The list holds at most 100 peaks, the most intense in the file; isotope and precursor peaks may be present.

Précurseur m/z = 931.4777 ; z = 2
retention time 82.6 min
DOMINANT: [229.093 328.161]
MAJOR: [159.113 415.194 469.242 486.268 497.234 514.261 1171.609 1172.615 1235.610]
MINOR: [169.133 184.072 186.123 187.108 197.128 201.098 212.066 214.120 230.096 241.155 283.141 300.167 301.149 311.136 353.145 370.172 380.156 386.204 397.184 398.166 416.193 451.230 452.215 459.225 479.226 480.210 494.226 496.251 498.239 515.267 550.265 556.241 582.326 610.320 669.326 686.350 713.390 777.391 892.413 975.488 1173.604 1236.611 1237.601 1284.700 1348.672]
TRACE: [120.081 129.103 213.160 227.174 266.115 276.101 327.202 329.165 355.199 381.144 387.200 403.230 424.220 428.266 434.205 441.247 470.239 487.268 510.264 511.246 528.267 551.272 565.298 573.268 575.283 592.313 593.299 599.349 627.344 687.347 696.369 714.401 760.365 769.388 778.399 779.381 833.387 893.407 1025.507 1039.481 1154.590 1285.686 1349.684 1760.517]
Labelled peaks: 120.081: F immonium, 129.103: y1-H2O, 159.113: a2, 187.108: b2, 283.141: b3-H2O, 301.149: b3, 327.202: internal NVL, 328.161: internal VNN, 329.165: internal VNN 13C, 386.204: y3-NH3, 387.200: a4, 397.184: b4-H2O, 398.166: b4-NH3, 403.230: y3, 415.194: b4, 416.193: b4 13C, 441.247: internal NNVL, 459.225: internal PVFD, 486.268: a5, 487.268: a5 13C, 496.251: b5-H2O, 497.234: b5-NH3, 498.239: b5-NH3 13C, 511.246: y8-H2O 2+, 514.261: b5, 515.267: b5 13C, 550.265: y4, 551.272: y4 13C, 573.268: internal PVFDN, 599.349: a6, 610.320: b6-NH3, 627.344: b6, 686.350: internal PVFDNL, 713.390: y6-CH4SO, 760.365: y6-NH3, 777.391: y6, 778.399: y6 13C, 892.413: y7, 975.488: y8-CH4SO, 1039.481: y8, 1171.609: y10-CH4SO, 1172.615: y10-CH4SO 13C, 1235.610: y10, 1236.611: y10 13C, 1284.700: y11-CH4SO, 1348.672: y11, 1349.684: y11 13C
Best candidate: SVNNVLPVFDNLM[Oxidation]QQK, confident
Formula: C81H132N22O26S | Error: +0.2 ppm | Matched intensity: 58% | Bonds covered: 10 of 15 | Organism: Homo sapiens

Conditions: Source species: Homo sapiens. Sample conditions: material: primary macrophages; treatment: influenza A virus infection (H3N2 Udorn); time: 6 h; extract: phosphopeptide enrichment (iron affinity); method: Q Exactive positive DDA top10 HCD, 110 min gradient. Fragment ions were generated by HCD.